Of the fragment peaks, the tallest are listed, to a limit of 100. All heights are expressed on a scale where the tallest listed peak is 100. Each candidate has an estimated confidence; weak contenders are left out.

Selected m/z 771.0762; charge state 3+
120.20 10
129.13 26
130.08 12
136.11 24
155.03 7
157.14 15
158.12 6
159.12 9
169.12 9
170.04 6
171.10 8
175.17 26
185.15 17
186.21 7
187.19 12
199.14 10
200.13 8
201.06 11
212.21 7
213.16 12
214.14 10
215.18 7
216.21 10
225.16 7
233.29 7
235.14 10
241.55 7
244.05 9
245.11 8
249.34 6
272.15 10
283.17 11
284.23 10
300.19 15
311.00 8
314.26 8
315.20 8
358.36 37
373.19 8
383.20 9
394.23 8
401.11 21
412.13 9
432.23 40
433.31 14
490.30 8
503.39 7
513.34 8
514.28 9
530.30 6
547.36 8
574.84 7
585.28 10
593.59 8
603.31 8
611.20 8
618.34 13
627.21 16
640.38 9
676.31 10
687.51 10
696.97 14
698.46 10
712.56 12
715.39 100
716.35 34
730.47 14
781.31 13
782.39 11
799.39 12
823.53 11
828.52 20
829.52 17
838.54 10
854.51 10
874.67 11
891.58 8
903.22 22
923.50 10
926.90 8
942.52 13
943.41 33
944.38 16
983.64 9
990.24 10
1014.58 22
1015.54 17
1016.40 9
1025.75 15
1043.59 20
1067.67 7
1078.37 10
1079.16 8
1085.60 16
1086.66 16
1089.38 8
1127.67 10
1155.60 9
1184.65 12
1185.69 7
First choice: SKAPTSDLIGDVLADLPADGVTR
Estimated confidence: very high, 99%
Other candidates: none
Modifications: none | Formula: C99H167N27O36 | Share of listed intensity explained: 38% | Bonds covered: 11 of 22 | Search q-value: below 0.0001 | Protein: Nuclease SbcCD subunit D (MSMEG_5004, A0R267) | Position in protein: 133-155 | Species: Mycolicibacterium smegmatis | Order not shown by the fragments: S1-K2, A3-D11, G20-T22
Explained peaks: 715.39 y7; 432.23 y4; 358.36 y7^2; 716.35 y7 13C; 943.41 y9; 175.17 y1; 1014.58 y10; 828.52 y8; 1015.54 y10 13C; 1085.60 b11; 944.38 y9 13C; 157.14 y1-H2O; 433.31 y4 13C; 618.34 y6; 942.52 a10; 1184.65 b12; 199.14 b2-NH3; 216.21 b2; 1127.67 y11; 838.54 b17-H2O^2; 547.36 y5; 1185.69 b12 13C; 1067.67 b11-H2O; 530.30 y5-NH3

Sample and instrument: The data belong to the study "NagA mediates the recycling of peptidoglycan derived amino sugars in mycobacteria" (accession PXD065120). organism=Mycolicibacterium smegmatis. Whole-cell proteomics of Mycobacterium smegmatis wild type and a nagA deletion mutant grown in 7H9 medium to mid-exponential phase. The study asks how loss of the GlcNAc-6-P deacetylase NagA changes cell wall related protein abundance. Sample conditions: material: whole cells; medium: Middlebrook 7H9; time: mid-exponential phase (OD600 0.8); genotype: wild type. Protease for the digest: trypsin. The peptides were measured on Orbitrap Fusion. Expect fragment mass errors of up to 0.5 m/z.